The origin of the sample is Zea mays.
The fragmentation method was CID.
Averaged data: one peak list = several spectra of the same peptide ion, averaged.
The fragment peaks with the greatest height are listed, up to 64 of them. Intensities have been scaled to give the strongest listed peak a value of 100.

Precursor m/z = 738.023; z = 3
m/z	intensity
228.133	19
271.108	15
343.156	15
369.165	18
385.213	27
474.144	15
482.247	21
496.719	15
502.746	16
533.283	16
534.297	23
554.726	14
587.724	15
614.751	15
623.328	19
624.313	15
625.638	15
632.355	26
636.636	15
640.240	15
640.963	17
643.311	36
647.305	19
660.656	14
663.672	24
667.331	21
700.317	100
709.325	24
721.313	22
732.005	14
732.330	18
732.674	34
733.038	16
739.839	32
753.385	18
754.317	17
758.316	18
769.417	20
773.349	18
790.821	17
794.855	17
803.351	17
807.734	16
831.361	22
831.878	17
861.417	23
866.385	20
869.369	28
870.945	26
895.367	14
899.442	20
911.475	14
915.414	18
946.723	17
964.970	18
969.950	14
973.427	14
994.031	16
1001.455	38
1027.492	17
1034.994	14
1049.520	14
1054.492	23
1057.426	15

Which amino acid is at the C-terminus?
Arginine (R).

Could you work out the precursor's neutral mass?
Mass (neutral) 2211.047 Da, computed as (m/z − 1.00728) × 3.

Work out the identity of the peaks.
533.283 y5 | 632.355 y6 | 769.417 y7 | 385.213 y7^2 | 1027.492 y9 | 794.855 y14^2 | 915.414 y17^2 | 1001.455 y19^2 | 700.317 y20^3 | 482.247 b5 | 624.313 b7 | 753.385 b8 | 1054.492 b11 | 790.821 b15^2 | 614.751 y11-17^2 | 721.313 y13-18^2 | 831.361 b16-18^2 | 732.005 p-18^3 | 732.330 p-17^3 | 228.133 int(GVA) | 343.156 int(DGVA) | 369.165 int(PDGV) | 732.674 p-17^3 13C

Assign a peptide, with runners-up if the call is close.
LPDGVAAEDVSMEEHVGLSTR
Probability correct: 0.99